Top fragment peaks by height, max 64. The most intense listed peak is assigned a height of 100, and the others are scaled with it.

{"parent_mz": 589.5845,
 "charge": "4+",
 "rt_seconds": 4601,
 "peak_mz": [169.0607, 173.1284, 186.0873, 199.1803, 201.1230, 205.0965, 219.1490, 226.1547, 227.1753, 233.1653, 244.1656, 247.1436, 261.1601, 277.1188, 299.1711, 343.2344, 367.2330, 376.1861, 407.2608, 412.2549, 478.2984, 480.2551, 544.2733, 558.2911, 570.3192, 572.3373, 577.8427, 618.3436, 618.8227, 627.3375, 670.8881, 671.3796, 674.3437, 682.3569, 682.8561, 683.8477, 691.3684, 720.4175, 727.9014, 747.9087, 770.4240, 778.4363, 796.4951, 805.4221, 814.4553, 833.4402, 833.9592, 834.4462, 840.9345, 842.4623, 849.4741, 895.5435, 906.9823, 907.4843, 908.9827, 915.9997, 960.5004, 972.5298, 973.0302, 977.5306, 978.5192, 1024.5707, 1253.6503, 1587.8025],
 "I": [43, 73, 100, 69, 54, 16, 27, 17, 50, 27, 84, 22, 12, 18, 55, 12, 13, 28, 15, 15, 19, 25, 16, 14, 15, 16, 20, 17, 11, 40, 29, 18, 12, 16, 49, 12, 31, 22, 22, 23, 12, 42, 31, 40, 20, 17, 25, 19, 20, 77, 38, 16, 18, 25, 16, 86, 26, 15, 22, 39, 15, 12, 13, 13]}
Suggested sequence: GQLLIFGATNWDLIGRKEVPK (near certain, 99%)
Modifications: none; Calculated monoisotopic mass: 2354.3111 Da; Protein: Protein RCC2 (Rcc2, Q8BK67); Location: 102-122; Organism: Mus musculus
Peaks accounted for: b2 186.0873, y16++ 915.9997, y2 244.1656, y15++ 842.4623, b3 299.1711, b2-NH3 169.0607, y13++ 778.4363, y11++ 670.8881, y16-NH3++ 907.4843, y17++ isotope 973.0302, y10++ 577.8427, y2-H2O 226.1547, y17++ 972.5298, b4 412.2549, y3 343.2344

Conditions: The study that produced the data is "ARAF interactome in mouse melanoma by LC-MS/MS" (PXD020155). Origin (species): Mus musculus. Conditions of this sample: strain: NRAS-mutated mouse melanoma cells; material: cultured melanoma cells; medium: HAM F-12 with 10% fetal bovine serum; extract: anti-ARAF immunoprecipitation, on-bead tryptic digest. Protein digestion was performed with trypsin. Mass spectrometer Q Exactive HF-X, fragmentation HCD.